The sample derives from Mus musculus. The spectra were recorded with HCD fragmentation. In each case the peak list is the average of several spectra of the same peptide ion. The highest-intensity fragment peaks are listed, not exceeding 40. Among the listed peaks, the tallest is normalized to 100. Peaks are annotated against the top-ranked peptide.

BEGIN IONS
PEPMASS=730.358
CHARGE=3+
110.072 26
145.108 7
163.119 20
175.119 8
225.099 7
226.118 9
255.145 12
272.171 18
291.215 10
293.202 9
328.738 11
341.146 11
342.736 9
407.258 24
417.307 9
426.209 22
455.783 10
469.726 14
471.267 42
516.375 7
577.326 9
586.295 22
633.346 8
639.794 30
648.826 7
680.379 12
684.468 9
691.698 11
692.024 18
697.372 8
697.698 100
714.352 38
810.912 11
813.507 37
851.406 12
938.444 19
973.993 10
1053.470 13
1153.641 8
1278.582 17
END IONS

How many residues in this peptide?
16 residues in total.

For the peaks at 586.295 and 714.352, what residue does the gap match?
Delta = 128.057; match: glutamine (Q) (residue mass 128.059).

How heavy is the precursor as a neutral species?
Neutral mass = 3 × (m/z − 1.00728) = 2188.052 Da.

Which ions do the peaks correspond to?
175.119 = y1, 272.171 = y2, 471.267 = y4, 586.295 = y5, 714.352 = y6, 851.406 = y7, 426.209 = y7++, 938.444 = y8, 469.726 = y8++, 1053.470 = y9, 1278.582 = y11, 639.794 = y11++, 417.307 = b1, 516.375 = b2, 255.145 = y2-NH3, 293.202 = b3-H3PO4++, 684.468 = b4-H3PO4, 342.736 = b4-H3PO4++, 813.507 = b5-H3PO4, 407.258 = b5-H3PO4++, 455.783 = b6-H3PO4++, 1153.641 = b8-H3PO4, 577.326 = b8-H3PO4++, 810.912 = b12-H3PO4++, 697.698 = parent-H3PO4+++, 225.099 = SH internal, 226.118 = PQ internal, 341.146 = PQD internal, 110.072 = immonium H, 145.108 = cleaved tag

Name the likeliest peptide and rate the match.
(+144.10)-K(+144.10)VS(+79.97)VEPQDSHQDAQPR 99%

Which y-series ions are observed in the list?
y1, y2, y4, y5, y6, y7, y8, y9 and y11.

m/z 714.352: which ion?
Peak at m/z 714.352, assigned y6: the last 6 residues (QDAQPR), charge 1+.

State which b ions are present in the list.
b1 and b2.